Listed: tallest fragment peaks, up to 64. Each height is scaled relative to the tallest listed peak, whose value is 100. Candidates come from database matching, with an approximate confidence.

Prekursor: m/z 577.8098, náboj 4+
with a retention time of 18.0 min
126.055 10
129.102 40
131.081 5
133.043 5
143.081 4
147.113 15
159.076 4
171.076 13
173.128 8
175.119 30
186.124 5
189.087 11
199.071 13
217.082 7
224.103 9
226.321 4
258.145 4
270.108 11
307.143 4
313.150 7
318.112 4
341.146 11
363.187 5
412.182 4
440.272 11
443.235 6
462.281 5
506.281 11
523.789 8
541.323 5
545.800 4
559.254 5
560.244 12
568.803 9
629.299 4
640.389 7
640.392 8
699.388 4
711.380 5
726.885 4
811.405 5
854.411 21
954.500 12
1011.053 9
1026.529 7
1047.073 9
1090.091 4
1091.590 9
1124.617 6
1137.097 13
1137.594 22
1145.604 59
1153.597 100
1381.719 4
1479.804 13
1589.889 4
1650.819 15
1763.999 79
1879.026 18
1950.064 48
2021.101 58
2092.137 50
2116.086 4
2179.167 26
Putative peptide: ESAAADKRPTVRPSSDVTHKR
Probability: 99%
Not ruled out: n/a
PTMs: none; Formula: C95H162N34O33; Calculated mass: 2307.2044 Da; Mass error: +2.5 ppm; Share of listed intensity explained: 50%; Backbone bonds with an ion: 12 of 20; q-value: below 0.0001; Neutral mass: 2307.210 Da; Order not fixed by the main ion series: K7-R8, P9-R12, P13-D16, H19-K20
Peak annotations:
y1	175.119
y3	440.272
y4	541.323
y5	640.389
y9	1026.529
y13	1479.804
y15	1763.999
y16	1879.026
y17	1950.064
y18	2021.101
y18^2	1011.053
y19	2092.137
y19^4	523.789
y20	2179.167
y20^2	1090.091
b2	217.082
b2-H2O	199.071
b3-H2O	270.108
b4-H2O	341.146
b5-H2O	412.182
b8-H2O	811.405
b16-H2O	1650.819
b20-H2O	2116.086
a2	189.087
internal SA-CO	131.081
internal AA	143.081
internal SA	159.076

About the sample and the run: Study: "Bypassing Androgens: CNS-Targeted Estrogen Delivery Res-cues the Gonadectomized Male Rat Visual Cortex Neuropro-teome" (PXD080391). The analysed material came from Rattus norvegicus. Sample conditions: strain: Brown Norway; material: visual cortex; treatment: orchiectomy. The enzyme used for digestion was trypsin. Instrument | Orbitrap Exploris 480.